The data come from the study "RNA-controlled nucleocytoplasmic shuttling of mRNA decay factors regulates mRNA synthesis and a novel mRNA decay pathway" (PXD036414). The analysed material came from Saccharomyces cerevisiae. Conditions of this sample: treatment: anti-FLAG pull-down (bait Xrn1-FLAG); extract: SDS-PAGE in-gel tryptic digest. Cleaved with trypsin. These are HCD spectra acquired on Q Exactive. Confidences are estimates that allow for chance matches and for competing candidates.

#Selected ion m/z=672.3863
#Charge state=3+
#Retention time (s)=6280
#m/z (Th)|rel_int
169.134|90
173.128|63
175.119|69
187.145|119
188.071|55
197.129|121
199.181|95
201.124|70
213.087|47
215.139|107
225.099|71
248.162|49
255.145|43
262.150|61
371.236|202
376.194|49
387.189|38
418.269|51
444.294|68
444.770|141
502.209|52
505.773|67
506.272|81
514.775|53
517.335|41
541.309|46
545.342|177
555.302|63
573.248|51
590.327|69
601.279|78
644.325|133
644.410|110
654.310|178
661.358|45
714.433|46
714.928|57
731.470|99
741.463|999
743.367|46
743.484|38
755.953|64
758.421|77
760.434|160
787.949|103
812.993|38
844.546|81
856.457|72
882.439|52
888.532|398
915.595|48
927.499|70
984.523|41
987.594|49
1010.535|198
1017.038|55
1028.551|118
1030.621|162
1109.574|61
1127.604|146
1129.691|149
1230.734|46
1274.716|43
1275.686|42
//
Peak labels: int(PV-CO) = 169.134, int(TV-CO) = 173.128, y1 = 175.119, int(PV) = 197.129, int(TV) = 201.124, y7++ = 371.236, y4 = 444.294, y8++ = 444.770, b10-H2O++ = 505.773, b10-H2O++ isotope = 506.272, b10++ = 514.775, y5 = 545.342, b11-H2O++ = 555.302, y6 = 644.410, y7 = 741.463, b8 = 856.457, y8 = 888.532, b9 = 927.499, y9 = 987.594, b10-H2O = 1010.535, b10 = 1028.551, b11 = 1127.604
Possible sequences:
- KIGPM(+15.99)EAIATVFPVTGLVR - secure
Modified residues: oxidation on M5; Molecular formula: C92H155N23O25S; Mass error: +4.2 ppm; Bond coverage: 9 of 18; Protein: 5'-3' exoribonuclease 1 (XRN1, P22147); Organism: Saccharomyces cerevisiae; Observed mass: 2014.137 Da; Termini: one end was not made by the enzyme; Stretches of unproven order: K1-I8, G16-V18